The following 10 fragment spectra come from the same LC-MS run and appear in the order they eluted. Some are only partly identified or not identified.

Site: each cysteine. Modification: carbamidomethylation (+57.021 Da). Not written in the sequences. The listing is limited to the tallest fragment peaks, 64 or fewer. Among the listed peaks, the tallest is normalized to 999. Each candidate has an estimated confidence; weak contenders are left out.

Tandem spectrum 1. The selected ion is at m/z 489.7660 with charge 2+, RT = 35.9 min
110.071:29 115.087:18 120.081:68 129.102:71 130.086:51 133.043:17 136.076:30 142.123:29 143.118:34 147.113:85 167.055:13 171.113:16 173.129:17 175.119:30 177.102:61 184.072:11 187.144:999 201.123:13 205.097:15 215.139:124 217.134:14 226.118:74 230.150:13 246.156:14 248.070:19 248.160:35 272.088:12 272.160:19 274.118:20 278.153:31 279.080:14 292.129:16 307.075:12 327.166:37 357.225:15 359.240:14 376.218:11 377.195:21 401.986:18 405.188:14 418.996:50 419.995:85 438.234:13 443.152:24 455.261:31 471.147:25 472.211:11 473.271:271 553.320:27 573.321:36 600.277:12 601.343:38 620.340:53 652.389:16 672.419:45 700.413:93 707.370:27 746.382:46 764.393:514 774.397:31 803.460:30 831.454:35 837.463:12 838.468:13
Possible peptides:
#1 TIGSFPQTK	99%
Error: -0.8 ppm | Intensity explained: 71% | Backbone bonds with an ion: 7 of 8 | Source protein: 5-methyltetrahydropteroyltriglutamate--homocysteine S-methyltransferase (A0A0F7SQW7) | Taxon: Phaffia rhodozyma
Peak identities:
ion	m/z
imm(F)	120.08
y(1)-18	129.10
y(1)-17	130.09
internal IG-28	143.12
y(1)	147.11
internal IG	171.11
a(2)	187.14
b(2)	215.14
internal PQ	226.12
y(2)-18	230.15
y(2)	248.16
b(3)	272.16
internal GSF-18	274.12
internal GSF	292.13
internal PQT	327.17
y(3)	376.22
y(4)-18	455.26
y(4)	473.27
y(5)	620.34
y(6)	707.37
y(7)-18	746.38
y(7)	764.39

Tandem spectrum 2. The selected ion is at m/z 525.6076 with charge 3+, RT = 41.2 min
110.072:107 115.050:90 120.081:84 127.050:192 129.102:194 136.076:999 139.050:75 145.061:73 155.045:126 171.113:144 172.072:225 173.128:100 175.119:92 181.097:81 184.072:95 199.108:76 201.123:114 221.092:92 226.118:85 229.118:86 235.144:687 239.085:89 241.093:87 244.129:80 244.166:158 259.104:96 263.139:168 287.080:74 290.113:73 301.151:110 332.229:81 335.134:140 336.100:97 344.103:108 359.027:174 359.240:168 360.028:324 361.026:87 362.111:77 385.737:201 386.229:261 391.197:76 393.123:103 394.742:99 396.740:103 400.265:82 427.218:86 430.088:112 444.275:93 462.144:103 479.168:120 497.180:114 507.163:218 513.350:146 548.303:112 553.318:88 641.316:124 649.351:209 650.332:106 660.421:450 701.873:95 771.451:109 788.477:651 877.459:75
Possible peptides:
#1 GNPTVEVDITTDKGK as its M+1 isotope	80%
Peak identities:
ion	m/z
y(1)-18	129.10
b(2)-17	155.05
b(2)	172.07
y(3)	332.23
y(5)	548.30
y(6)	649.35
y(13)^2	701.87
y(8)	877.46

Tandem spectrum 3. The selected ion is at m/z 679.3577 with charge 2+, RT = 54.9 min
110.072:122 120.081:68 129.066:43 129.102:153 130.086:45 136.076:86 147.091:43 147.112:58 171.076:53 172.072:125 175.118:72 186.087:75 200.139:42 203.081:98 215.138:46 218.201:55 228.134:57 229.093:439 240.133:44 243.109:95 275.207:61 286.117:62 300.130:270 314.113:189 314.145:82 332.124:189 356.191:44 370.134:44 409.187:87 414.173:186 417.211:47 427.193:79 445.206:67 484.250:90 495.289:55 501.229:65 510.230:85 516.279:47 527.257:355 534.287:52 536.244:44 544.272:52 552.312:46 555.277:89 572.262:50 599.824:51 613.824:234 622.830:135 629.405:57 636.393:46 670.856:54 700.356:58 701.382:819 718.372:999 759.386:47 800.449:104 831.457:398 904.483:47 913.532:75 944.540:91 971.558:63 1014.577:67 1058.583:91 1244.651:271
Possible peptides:
#1 (+43.01)-GAGANIIPSSTGAAK	90%
Error: +0.8 ppm | Intensity explained: 50% | Backbone bonds with an ion: 8 of 14
Peak identities:
ion	m/z
internal AG	129.07
y(1)-18	129.10
y(1)-17	130.09
y(1)	147.11
b(2)	172.07
internal AN	186.09
y(2)-18	200.14
internal NI	228.13
b(3)	229.09
internal GAN	243.11
b(4)	300.13
internal AGAN	314.15
internal GANI	356.19
b(5)	414.17
internal PSSTGA	501.23
b(6)-17	510.23
y(6)-18	516.28
b(6)	527.26
y(6)	534.29
y(8)-18	700.36
y(8)	718.37
y(9)	831.46
y(10)	944.54
y(11)	1058.58

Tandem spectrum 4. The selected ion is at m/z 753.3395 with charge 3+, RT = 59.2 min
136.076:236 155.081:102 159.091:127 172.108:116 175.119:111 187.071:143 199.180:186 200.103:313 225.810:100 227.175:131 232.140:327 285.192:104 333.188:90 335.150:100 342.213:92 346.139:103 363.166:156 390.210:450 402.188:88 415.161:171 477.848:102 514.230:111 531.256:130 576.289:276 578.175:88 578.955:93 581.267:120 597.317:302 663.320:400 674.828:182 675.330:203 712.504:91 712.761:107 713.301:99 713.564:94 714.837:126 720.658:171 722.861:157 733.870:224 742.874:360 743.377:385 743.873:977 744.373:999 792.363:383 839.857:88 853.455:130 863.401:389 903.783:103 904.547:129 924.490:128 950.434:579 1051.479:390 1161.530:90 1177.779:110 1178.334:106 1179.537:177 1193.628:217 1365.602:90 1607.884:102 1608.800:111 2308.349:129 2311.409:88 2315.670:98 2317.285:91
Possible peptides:
#1 QAYSVASN(+0.98)AGEQTSAESWGTGR	65%
#2 QAYSVASNAGEQTSAESWGTGR as its M+1 isotope	25%
Either deamidation, or the instrument picked a heavier isotope.
Source protein: 60s ribosomal protein l4 l1 l2 (A0A0F7SLF2) | Taxon: Phaffia rhodozyma
Peak identities (top candidate):
ion	m/z
imm(Y)	136.08
imm(W)	159.09
a(2)	172.11
y(1)	175.12
b(2)	200.10
y(2)	232.14
y(3)	333.19
b(3)-17	346.14
b(3)	363.17
y(4)	390.21
b(5)-18	531.26
y(5)	576.29
y(11)-18^2	581.27
y(6)	663.32
y(7)	792.36
y(8)	863.40
y(10)	1051.48
y(11)-18	1161.53
y(11)	1179.54
y(13)	1365.60

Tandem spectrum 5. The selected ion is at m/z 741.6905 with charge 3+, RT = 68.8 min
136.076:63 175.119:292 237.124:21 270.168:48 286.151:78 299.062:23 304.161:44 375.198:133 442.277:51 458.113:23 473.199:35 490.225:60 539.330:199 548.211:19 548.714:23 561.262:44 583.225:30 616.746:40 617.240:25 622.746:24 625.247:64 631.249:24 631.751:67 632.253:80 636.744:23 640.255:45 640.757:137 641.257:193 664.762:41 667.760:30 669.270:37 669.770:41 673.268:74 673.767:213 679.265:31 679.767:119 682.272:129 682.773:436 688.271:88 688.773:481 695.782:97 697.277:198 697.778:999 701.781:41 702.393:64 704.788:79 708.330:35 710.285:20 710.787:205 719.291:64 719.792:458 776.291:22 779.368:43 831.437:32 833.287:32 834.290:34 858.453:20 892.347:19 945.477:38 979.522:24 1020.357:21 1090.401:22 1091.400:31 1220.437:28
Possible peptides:
#1 VPSKPMCVESYNEYPPLGR	90%
Error: -0.2 ppm | Intensity explained: 13% | Backbone bonds with an ion: 6 of 18
Peak identities:
ion	m/z
imm(Y)	136.08
y(1)	175.12
y(5)^2	270.17
y(4)	442.28
y(5)	539.33
y(6)	702.39
y(7)	831.44
y(8)	945.48

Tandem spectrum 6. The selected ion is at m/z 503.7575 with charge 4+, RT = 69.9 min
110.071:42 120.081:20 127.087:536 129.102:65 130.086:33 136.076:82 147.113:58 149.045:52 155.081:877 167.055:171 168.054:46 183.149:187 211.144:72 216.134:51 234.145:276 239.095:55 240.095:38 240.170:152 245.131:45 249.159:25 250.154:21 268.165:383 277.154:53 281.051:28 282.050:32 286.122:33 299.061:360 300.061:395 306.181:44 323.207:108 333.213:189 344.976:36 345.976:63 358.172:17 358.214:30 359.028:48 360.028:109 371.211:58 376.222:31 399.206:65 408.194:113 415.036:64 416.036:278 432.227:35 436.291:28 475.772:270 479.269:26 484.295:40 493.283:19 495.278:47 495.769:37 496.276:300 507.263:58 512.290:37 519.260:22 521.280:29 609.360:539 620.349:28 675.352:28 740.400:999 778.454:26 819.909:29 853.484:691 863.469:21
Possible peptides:
#1 PIYGIQFHAEVTHSPMGK	45%
Peak identities:
ion	m/z
imm(H)	110.07
imm(F)	120.08
y(1)-18	129.10
y(1)-17	130.09
imm(Y)	136.08
y(1)	147.11
a(2)	183.15
b(2)	211.14
y(4)	432.23
y(5)	519.26
y(15)^2	819.91

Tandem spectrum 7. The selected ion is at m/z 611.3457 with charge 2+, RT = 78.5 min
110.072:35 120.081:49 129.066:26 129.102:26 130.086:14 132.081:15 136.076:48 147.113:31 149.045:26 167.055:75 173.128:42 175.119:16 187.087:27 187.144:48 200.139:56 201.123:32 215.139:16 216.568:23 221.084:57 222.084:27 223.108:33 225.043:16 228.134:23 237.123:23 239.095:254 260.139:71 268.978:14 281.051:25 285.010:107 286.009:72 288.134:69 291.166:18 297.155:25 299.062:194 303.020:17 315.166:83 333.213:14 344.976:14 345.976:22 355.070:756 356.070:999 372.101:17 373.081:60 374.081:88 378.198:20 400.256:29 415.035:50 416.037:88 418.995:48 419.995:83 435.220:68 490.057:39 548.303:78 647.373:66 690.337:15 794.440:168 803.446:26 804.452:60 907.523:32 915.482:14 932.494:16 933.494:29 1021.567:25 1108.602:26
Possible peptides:
#1 LSNIFVIGSGSK	99%
Error: +0.3 ppm | Intensity explained: 17% | Backbone bonds with an ion: 10 of 11 | Source protein: 40S ribosomal protein S4 (A0A0F7SUM4) | Taxon: Phaffia rhodozyma
Peak identities:
ion	m/z
imm(F)	120.08
y(1)-18	129.10
y(1)-17	130.09
y(1)	147.11
a(2)	173.13
b(2)	201.12
y(3)	291.17
b(3)-18	297.16
b(3)	315.17
y(4)	378.20
y(5)	435.22
y(6)	548.30
y(7)	647.37
y(8)	794.44
y(9)	907.52
y(10)	1021.57
y(11)	1108.60

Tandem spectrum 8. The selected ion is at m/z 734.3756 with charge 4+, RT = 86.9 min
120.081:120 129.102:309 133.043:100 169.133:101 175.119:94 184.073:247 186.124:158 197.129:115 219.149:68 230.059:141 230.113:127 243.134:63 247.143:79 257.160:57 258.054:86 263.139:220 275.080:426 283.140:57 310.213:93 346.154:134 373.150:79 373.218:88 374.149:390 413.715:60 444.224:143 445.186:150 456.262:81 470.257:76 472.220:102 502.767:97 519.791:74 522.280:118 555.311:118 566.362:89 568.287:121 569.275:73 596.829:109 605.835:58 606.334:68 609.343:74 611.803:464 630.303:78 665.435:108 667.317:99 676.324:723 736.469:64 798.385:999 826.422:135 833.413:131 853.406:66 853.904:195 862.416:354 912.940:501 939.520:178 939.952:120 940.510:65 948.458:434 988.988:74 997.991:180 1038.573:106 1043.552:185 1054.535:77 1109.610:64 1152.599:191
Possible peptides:
#1 CNVAGKPVIVATQMLESMTYNPRPTR as its M+1 isotope	99%
Intensity explained: 75% | Backbone bonds with an ion: 16 of 25 | Source protein: Pyruvate kinase (A0A0F7SM74) | Taxon: Phaffia rhodozyma
Peak identities:
ion	m/z
a(1)	133.04
internal PV-28	169.13
y(1)	175.12
internal GK	186.12
internal PV	197.13
internal TQ	230.11
internal LE	243.13
internal AGK	257.16
b(2)-17	258.05
b(2)	275.08
internal PVI	310.21
a(3)	346.15
y(3)	373.22
b(3)	374.15
b(8)^2	413.72
b(4)	445.19
b(9)^2	470.26
y(8)^2	502.77
b(10)^2	519.79
b(11)^2	555.31
y(9)^2	568.29
b(12)-18^2	596.83
b(12)^2	605.84
b(12)^2+i	606.33
y(5)-17	609.34
y(10)^2	611.80
b(6)	630.30
y(11)-18^2	667.32
y(11)^2	676.32
y(13)^2	798.39
b(8)	826.42
y(14)-18^2	853.41
y(14)-17^2	853.90
y(14)^2	862.42
y(15)^2	912.94
y(16)-17^2	939.95
y(16)^2	948.46
y(17)-18^2	988.99
y(17)^2	997.99
b(10)	1038.57
y(18)^2	1054.54
b(11)	1109.61
y(20)^2	1152.60

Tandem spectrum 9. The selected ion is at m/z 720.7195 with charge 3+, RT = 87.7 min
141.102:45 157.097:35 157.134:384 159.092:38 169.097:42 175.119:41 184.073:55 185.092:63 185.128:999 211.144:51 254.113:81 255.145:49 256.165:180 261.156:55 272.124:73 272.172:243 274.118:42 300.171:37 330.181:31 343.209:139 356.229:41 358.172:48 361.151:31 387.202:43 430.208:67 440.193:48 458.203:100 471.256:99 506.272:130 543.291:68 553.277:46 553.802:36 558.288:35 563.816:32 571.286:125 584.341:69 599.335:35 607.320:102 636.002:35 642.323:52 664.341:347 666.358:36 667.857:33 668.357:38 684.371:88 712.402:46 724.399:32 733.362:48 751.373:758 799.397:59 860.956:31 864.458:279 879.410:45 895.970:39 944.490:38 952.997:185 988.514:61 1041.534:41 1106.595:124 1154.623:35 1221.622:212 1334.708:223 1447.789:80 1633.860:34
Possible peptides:
#1 LAAPSSWLLDK(+114.04)LSGTYAPR	99%
Error: -0.4 ppm | Intensity explained: 87% | Backbone bonds with an ion: 16 of 18 | Source protein: 40S ribosomal protein S4 (A0A0F7SUM4) | Taxon: Phaffia rhodozyma
Peak identities:
ion	m/z
internal AP-28	141.10
internal PS-28	157.10
a(2)	157.13
imm(W)	159.09
internal AP	169.10
y(1)	175.12
internal PS	185.09
b(2)	185.13
internal PSS-18	254.11
y(2)-17	255.15
b(3)	256.17
internal PSS	272.12
y(2)	272.17
internal SW	274.12
internal WL	300.17
y(3)	343.21
internal K(+114.04)L	356.23
internal DK(+114.04)	358.17
internal SSW	361.15
internal SWL	387.20
internal PSSW	458.20
internal LDK(+114.04)	471.26
y(4)	506.27
y(9)^2	553.80
internal DK(+114.04)LS	558.29
internal PSSWL	571.29
internal LLDK(+114.04)	584.34
y(5)	607.32
y(6)	664.34
y(11)^2	667.86
y(11)^2+i	668.36
internal PSSWLL	684.37
y(12)^2	724.40
y(7)-18	733.36
y(7)	751.37
y(14)^2	860.96
y(8)	864.46
y(16)-17^2	944.49
y(16)^2	953.00
y(17)^2	988.51
y(9)	1106.60
y(10)	1221.62
y(11)	1334.71
y(12)	1447.79
y(13)	1633.86

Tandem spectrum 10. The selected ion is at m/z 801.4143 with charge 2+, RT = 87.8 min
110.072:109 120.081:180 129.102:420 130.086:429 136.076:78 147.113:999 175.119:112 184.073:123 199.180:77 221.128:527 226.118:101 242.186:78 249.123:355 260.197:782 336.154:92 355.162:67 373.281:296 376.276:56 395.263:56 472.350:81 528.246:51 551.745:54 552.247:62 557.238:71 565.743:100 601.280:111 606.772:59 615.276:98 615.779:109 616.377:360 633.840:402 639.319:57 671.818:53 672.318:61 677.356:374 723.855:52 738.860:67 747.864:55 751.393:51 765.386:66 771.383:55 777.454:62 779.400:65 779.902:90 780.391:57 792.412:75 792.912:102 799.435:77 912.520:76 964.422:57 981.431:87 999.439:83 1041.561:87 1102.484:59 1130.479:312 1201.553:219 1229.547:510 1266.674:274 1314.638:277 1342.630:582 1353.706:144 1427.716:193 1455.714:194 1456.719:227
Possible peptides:
#1 TFSPQEISSMVLIK with a sodium ion in place of a proton (+21.982 Da); the site is not settled	90%
Source protein: non-chaperonin molecular chaperone ATPase (A0A0F7ST05) | Taxon: Phaffia rhodozyma
Peak identities:
ion	m/z
imm(F)	120.08
y(1)-18	129.10
y(1)-17	130.09
y(1)	147.11
a(2)	221.13
internal PQ	226.12
y(2)-18	242.19
b(2)	249.12
y(2)	260.20
b(3)	336.15
y(3)	373.28
y(4)	472.35
y(11)^2	633.84
y(12)^2	677.36
y(7)	777.45
precursor-18^2	792.41
precursor-18^2+i	792.91
b(9)-18	981.43
b(9)	999.44
y(9)	1041.56
a(10)	1102.48
b(10)	1130.48
a(11)	1201.55
b(11)	1229.55
y(11)	1266.67
a(12)	1314.64
b(12)	1342.63
y(12)	1353.71
a(13)	1427.72
b(13)	1455.71
b(13)+i	1456.72

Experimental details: Taxon: Phaffia rhodozyma. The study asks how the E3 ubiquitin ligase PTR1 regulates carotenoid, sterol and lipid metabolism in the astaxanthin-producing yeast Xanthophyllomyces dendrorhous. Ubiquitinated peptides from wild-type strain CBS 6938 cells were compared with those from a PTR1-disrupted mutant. Cleaved with trypsin. The peptide ions were fragmented by HCD; the mass spectrometer was Q Exactive HF-X.